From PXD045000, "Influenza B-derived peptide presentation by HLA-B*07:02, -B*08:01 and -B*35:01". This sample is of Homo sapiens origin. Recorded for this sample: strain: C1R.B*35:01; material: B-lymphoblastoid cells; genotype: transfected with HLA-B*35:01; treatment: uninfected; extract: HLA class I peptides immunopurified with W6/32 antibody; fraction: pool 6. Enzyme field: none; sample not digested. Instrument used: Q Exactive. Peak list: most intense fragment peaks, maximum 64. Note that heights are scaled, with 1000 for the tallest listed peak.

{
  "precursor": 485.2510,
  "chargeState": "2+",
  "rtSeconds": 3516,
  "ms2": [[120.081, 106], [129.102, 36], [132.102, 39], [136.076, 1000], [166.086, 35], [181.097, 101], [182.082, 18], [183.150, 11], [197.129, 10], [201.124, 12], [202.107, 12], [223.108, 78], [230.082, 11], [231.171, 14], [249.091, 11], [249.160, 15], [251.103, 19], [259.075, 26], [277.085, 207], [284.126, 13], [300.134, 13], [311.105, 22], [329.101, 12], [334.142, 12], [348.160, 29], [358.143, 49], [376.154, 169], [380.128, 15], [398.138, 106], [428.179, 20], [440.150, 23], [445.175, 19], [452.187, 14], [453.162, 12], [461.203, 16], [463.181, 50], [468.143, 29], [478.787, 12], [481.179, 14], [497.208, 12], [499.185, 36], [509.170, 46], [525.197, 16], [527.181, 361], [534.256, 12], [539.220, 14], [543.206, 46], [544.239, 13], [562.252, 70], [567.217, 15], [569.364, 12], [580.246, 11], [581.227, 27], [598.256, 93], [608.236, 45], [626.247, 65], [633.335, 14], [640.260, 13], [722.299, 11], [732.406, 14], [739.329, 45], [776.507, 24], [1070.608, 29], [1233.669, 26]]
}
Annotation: 132.102 is y1; 231.171 is y2; 543.206 is b5; 640.260 is b6; 739.329 is b7; 525.197 is b5-18; 722.299 is b7-17
Assignment: DPENSPVVL, 0.90
Theoretical neutral mass: 968.4815 Da; Error: +6.2 ppm; Explained intensity: 5%; Bonds covered: 4 of 8; Protein match: Lysosomal protective protein (CTSA, P10619); Location: 72-80; Species: Homo sapiens; Neutral mass: 968.487 Da; Order not shown by the fragments: D1-S5